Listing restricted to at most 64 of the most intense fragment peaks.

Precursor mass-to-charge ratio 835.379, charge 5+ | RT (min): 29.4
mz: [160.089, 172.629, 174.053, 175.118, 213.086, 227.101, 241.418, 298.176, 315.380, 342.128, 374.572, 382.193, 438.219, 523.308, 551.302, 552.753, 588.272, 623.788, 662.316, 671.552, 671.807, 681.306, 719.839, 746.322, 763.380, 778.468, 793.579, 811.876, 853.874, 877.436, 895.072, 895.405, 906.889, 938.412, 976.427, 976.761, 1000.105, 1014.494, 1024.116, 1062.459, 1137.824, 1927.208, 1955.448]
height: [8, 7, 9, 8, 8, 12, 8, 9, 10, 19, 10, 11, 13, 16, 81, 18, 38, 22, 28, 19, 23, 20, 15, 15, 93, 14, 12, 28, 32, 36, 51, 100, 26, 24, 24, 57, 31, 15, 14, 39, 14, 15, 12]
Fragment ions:
175.12	y1
877.44	y7
1014.49	y8
662.32	y11++
811.88	y15++
895.07	y25+++
976.43	y27+++
1000.11	y28+++
438.22	b4
551.30	b5
763.38	b7
382.19	b7++
552.75	b10++
588.27	b11++
623.79	b12++
681.31	b13++
523.31	a5
213.09	PD internal
227.10	PE internal
298.18	SIP internal
342.13	DPE internal
895.41	y25+++ 13C
976.76	y27+++ 13C
ID: GRHSIPDPEDAADEPESGYRQGADGQGGPPDHPTEVFER [90%]
Modifications: none; Elemental formula: C175H258N54O66; Share of listed intensity explained: 69%; Taxon: Mycolicibacterium smegmatis; Measured neutral mass: 4171.859 Da; Order taken from the database: G1-S4, P6-D7, P8-D10, P15-D24, G25-G28, P29-D31, P33-E38

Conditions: The biological material was derived from Mycolicibacterium smegmatis. Sample details: material: cells; genotype: wild type (untagged); time: stationary phase (24 h); medium: Middlebrook 7H9 with 0.2% glycerol and 0.05% Tween 80; extract: anti-FLAG immunoprecipitation eluate. Enzymatic digestion was performed using trypsin. MS instrument: Orbitrap Fusion Lumos | fragmentation: HCD.